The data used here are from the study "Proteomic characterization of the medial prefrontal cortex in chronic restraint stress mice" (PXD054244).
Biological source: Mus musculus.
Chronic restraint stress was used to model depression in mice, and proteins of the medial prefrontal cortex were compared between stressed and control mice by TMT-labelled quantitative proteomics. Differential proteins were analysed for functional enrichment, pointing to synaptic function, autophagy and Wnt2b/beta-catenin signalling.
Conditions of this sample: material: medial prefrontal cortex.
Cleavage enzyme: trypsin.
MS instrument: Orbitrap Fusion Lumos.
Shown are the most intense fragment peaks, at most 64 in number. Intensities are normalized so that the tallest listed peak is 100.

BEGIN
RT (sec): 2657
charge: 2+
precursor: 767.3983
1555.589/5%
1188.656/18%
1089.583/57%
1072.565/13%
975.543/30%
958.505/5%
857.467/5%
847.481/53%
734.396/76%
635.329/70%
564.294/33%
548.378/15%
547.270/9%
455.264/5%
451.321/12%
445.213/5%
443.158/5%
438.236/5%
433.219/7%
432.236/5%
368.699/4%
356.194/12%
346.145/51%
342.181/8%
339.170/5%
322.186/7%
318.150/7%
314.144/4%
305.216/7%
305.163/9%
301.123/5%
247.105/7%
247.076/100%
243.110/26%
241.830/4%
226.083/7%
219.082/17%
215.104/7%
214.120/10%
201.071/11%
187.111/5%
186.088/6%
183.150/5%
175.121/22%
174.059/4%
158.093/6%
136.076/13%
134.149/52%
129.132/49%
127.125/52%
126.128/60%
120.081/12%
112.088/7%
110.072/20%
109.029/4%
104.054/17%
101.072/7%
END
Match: MDVVNQLVAGGQFR - secure, 99%
Modifications: none; Explained intensity: 66%; Bond coverage: 10 of 13; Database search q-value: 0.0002; From protein: Synaptophysin (Syp, Q62277); Position in protein: 7-20; Species: Mus musculus; Precursor neutral mass: 1532.782 Da; Specificity: one end was not made by the enzyme
Marked peaks:
mz,ion
101.072,imm. Q
104.054,imm. M
112.088,imm. R-NH3
120.081,imm. F
158.093,y(1)-NH3
175.121,y(1)
186.088,int GQ
214.120,int VN
215.104,int DV
219.082,a(2)
243.110,int NQ
247.076,b(2)
305.163,y(2)-NH3
318.150,a(3)
322.186,y(2)
342.181,int VNQ
346.145,b(3)
356.194,int NQL
432.236,y(3)-H2O
433.219,y(3)-NH3
445.213,b(4)
455.264,int VNQL
547.270,y(5)-NH3
564.294,y(5)
635.329,y(6)
734.396,y(7)
847.481,y(8)
958.505,y(9)-NH3
975.543,y(9)
1072.565,y(10)-NH3
1089.583,y(10)
1188.656,y(11)